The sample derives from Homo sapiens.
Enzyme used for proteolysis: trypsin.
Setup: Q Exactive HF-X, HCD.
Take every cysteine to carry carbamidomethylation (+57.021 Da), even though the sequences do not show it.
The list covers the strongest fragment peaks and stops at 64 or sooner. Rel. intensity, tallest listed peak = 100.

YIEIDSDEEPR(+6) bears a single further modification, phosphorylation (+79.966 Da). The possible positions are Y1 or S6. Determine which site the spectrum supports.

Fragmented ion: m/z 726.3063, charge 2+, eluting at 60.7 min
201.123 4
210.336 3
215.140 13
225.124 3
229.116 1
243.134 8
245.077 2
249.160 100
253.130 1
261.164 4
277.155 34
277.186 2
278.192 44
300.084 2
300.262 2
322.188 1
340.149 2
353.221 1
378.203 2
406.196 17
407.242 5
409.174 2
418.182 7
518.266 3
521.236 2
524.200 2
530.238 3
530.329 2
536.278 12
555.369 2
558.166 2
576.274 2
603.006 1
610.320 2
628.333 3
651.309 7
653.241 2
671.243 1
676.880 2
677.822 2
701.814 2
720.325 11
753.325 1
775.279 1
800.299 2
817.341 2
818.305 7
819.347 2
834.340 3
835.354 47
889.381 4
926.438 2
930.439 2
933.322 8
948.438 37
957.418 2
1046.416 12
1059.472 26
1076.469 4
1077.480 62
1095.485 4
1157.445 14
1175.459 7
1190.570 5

Modification site S6, peptide YIEIDS(ph)DEEPR(+6). The evidence from b2 at 277.155, b3 at 406.196 and y8 at 1046.416 fits S6 and not Y1.

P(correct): 99%
Ion assignments: int IE-CO = 215.140; int IE-H2O = 225.124; int IE = 243.134; int DE = 245.077; a2 = 249.160; y2-NH3 = 261.164; b2 = 277.155; y2 = 278.192; a3 = 378.203; b3 = 406.196; y3 = 407.242; y7-H3PO4^2+ = 418.182; y4-H2O = 518.266; y4 = 536.278; y5 = 651.309; y6-H3PO4 = 720.325; y6-H2O = 800.299; y6 = 818.305; y7-H3PO4 = 835.354; y7 = 933.322; y8-H3PO4 = 948.438; y8 = 1046.416; y9-H3PO4 = 1077.480; y9-H2O = 1157.445; y9 = 1175.459; y10-H3PO4 = 1190.570